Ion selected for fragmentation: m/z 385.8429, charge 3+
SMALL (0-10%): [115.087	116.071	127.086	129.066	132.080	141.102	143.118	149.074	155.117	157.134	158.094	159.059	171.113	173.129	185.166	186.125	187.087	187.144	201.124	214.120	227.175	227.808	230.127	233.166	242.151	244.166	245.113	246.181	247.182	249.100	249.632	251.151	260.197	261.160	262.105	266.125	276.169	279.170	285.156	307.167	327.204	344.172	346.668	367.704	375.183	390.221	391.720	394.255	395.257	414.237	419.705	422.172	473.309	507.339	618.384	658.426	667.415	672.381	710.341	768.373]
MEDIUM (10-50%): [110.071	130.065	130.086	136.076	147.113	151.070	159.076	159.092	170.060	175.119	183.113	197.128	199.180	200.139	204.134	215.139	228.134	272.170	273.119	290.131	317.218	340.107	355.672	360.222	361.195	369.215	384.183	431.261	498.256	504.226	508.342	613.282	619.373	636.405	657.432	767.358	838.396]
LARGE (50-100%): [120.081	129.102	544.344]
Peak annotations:
175.119: y1 +R
361.195: y2 +W
498.256: y3 +H
249.632: y3^2+
613.282: y4 +D
710.341: y5 +P
355.672: y5^2+
767.358: y6 +G
384.183: y6^2+
838.396: y7 +A
419.705: y7^2+
158.094: y1-NH3
344.172: y2-NH3
346.668: y5-H2O^2+
504.226: y8-NH3^2+
290.131: a2
110.071: imm(H)
159.092: imm(W)
Call: MWAGPDHWR
Estimated confidence: confident
Mods: none; Elemental formula: C53H70N16O12S; Calculated monoisotopic mass: 1154.5080 Da; Precursor error: -1.0 ppm; Matched intensity: 23%; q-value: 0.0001; From protein: Condensin complex subunit 2 (Ncaph, Q8C156); Stretches of unproven order: M1-W2

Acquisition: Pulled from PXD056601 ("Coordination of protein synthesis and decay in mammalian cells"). Taxon: Mus musculus. Digestion: trypsin. Fragmentation was carried out by HCD, with Orbitrap Exploris 480 as the instrument.